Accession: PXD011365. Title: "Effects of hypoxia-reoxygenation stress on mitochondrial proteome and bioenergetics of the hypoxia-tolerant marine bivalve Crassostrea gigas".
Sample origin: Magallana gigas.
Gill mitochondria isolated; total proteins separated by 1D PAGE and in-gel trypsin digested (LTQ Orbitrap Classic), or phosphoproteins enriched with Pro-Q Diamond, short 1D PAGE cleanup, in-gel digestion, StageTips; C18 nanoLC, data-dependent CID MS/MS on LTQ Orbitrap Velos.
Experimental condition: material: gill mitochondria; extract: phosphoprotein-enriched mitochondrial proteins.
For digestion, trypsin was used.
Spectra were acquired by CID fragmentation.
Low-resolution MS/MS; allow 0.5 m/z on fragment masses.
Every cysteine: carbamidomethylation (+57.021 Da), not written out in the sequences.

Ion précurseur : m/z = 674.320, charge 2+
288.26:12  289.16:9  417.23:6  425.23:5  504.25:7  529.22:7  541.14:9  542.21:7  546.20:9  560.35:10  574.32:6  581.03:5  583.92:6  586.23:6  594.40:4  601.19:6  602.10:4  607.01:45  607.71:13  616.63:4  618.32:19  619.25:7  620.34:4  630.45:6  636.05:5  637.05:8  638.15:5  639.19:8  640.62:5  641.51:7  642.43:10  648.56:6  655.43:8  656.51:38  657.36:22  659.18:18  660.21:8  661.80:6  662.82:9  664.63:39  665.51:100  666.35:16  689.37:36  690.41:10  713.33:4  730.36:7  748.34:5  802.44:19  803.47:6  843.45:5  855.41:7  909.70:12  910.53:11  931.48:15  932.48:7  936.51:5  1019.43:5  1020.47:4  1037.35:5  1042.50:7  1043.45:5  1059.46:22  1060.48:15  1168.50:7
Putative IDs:
#1 CQQELANTDLR - 99%
Mods: only the fixed ones; Matched intensity: 45%; Backbone bonds with an ion: 8 of 10; Protein match: Beta-hexosaminidase bacterial type N-terminal domain-containing protein (A0A8W8HZ24); Residues: 798-808; Organism: Magallana gigas; Measured neutral mass: 1346.625 Da; Residues whose order the peaks leave open: T8-D9, L10-R11
Ions assigned:
665.51 prec-H2O²⁺
689.37 y6
1059.46 y9
618.32 y5
802.44 y7
659.18 b5
931.48 y8
1060.48 b9
288.26 y2
690.41 y6 iso1
546.20 b4
660.21 b5 iso1
504.25 y4
932.48 y8 iso1
619.25 y5 iso1
730.36 b6
529.22 b4-NH3
803.47 y7 iso1
417.23 b3
594.40 y10²⁺
713.33 b6-NH3